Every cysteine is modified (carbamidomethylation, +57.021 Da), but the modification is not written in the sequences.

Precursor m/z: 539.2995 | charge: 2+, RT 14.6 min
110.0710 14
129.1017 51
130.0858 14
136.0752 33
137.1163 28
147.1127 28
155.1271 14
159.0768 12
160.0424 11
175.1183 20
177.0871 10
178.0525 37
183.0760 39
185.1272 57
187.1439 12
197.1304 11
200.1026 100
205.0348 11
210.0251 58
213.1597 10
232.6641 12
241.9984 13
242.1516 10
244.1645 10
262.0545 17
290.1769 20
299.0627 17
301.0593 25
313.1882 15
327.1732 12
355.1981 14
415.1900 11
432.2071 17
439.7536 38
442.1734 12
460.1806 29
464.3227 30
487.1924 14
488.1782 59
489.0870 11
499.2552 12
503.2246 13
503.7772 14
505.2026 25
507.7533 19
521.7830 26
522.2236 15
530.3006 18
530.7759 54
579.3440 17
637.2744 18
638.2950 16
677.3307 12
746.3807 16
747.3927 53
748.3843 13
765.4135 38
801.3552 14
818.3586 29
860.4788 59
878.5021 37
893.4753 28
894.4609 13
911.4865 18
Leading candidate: AQLGEDIR[+10.0083]R[+10.0083]
Estimated confidence: 0.99
Elemental formula: C31[13C]12H76N8[15N]8O15
Calculated monoisotopic mass: 1076.5841 Da
Error: +0.3 ppm
Intensity explained: 43%
Stretches of unproven order: G4-E5, I7-R8
Fragment annotation:
110.0710 14 ?
129.1017 51 ?
130.0858 14 ?
136.0752 33 ?
137.1163 28 ?
147.1127 28 ?
155.1271 14 ?
159.0768 12 ?
160.0424 11 ?
175.1183 20 ?
177.0871 10 ?
178.0525 37 ?
183.0760 39 b2-NH3
185.1272 57 y1
187.1439 12 ?
197.1304 11 ?
200.1026 100 b2
205.0348 11 ?
210.0251 58 ?
213.1597 10 ?
232.6641 12 ?
241.9984 13 ?
242.1516 10 internal-QL
244.1645 10 ?
262.0545 17 ?
290.1769 20 y4²⁺
299.0627 17 ?
301.0593 25 ?
313.1882 15 b3
327.1732 12 ?
355.1981 14 ?
415.1900 11 ?
432.2071 17 ?
439.7536 38 y7²⁺
442.1734 12 ?
460.1806 29 ?
464.3227 30 y3
487.1924 14 ?
488.1782 59 ?
489.0870 11 ?
499.2552 12 b5
503.2246 13 ?
503.7772 14 y8²⁺
505.2026 25 ?
507.7533 19 ?
521.7830 26 ?
522.2236 15 ?
530.3006 18 p-H2O²⁺
530.7759 54 p-NH3²⁺
579.3440 17 y4
637.2744 18 ?
638.2950 16 ?
677.3307 12 ?
746.3807 16 ?
747.3927 53 y6-H2O
748.3843 13 y6-NH3
765.4135 38 y6
801.3552 14 ?
818.3586 29 ?
860.4788 59 y7-H2O
878.5021 37 y7
893.4753 28 b8
894.4609 13 ?
911.4865 18 ?

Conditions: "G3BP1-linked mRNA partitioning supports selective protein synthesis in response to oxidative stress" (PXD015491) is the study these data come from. Source organism: Homo sapiens. The study asks how the stress granule nucleator G3BP1 partitions mRNAs and proteins under arsenite-induced oxidative stress in prostate cancer PC-3 cells. For proteomics, APEX proximity labelling compared heavy SILAC cells expressing APEX-G3BP1 with light SILAC cells expressing empty APEX vector, with or without arsenite. Biotinylated proteins were pulled down with streptavidin and the light and heavy samples were mixed per run. The sample: strain: PC-3; material: cells; extract: streptavidin pull-down of APEX-biotinylated proteins; silac mix: light empty-vector APEX control and heavy APEX-G3BP1. Digestion protease: trypsin. The instrument was Orbitrap Fusion Lumos, and the fragmentation method was HCD.